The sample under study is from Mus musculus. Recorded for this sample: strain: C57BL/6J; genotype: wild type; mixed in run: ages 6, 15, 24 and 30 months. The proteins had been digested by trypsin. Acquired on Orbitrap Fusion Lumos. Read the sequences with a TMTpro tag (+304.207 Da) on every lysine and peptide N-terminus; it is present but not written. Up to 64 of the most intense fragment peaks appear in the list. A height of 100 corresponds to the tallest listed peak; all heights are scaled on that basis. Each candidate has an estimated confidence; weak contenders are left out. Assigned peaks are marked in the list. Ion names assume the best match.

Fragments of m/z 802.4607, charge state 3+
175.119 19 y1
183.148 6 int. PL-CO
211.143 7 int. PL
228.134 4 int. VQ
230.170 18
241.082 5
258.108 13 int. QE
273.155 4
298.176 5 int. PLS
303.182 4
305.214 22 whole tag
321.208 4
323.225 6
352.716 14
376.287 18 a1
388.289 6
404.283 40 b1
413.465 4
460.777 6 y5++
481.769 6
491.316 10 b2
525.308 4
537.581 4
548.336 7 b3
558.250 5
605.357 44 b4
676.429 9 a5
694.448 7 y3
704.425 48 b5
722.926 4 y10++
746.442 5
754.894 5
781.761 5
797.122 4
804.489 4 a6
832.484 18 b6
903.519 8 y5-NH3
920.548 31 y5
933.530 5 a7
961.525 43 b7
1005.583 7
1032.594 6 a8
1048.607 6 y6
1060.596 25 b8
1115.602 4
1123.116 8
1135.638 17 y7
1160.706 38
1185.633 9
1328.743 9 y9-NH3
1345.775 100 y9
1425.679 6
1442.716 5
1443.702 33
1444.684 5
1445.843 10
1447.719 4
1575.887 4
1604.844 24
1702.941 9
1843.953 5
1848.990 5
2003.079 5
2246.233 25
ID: VSGGVQEVPLSQPESKR
Confidence: near certain, 99%
Modified residues: only the fixed ones; Molecular formula: C92[13C]14H179N25[15N]4O33; Calculated mass: 2404.3571 Da; Precursor mass error: +1.3 ppm; Bonds covered: 13 of 16; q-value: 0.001; Protein match: Collagen alpha-3(VI) chain (Col6a3, E9PWQ3); Species: Mus musculus; Order not shown by the fragments: P9-L10, P13-E14, S15-K16